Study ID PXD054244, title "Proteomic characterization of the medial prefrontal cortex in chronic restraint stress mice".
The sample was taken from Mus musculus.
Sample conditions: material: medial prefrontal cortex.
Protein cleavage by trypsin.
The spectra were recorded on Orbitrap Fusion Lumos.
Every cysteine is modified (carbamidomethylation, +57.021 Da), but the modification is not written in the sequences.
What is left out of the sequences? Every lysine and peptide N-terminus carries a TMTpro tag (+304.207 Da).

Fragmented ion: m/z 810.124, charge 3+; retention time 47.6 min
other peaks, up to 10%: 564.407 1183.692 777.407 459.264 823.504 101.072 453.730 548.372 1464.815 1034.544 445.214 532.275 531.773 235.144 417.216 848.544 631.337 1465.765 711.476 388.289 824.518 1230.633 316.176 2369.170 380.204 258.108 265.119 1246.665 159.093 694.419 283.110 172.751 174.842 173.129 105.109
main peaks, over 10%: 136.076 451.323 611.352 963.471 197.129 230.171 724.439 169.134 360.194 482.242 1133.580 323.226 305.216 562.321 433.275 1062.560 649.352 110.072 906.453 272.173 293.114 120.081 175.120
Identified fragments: 136.076 -> Y immonium; 451.323 -> y1; 611.352 -> y2; 963.471 -> b6; 197.129 -> internal PV; 724.439 -> y3; 169.134 -> internal PV-CO; 360.194 -> internal PVY; 1133.580 -> b8; 305.216 -> whole tag; 562.321 -> b2; 433.275 -> b1; 649.352 -> b3; 906.453 -> b5; 777.407 -> b4; 459.264 -> internal PVYV; 823.504 -> y4; 101.072 -> Q immonium; 631.337 -> b3-H2O; 258.108 -> internal QE; 1246.665 -> b9
Peptide call: QESQEGVALPVYVICK
ID confidence: confident
Modified residues: only the fixed ones; Elemental formula: C96[13C]14H180N22[15N]4O32S; Matched intensity: 60%; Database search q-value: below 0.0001; Observed mass: 2427.350 Da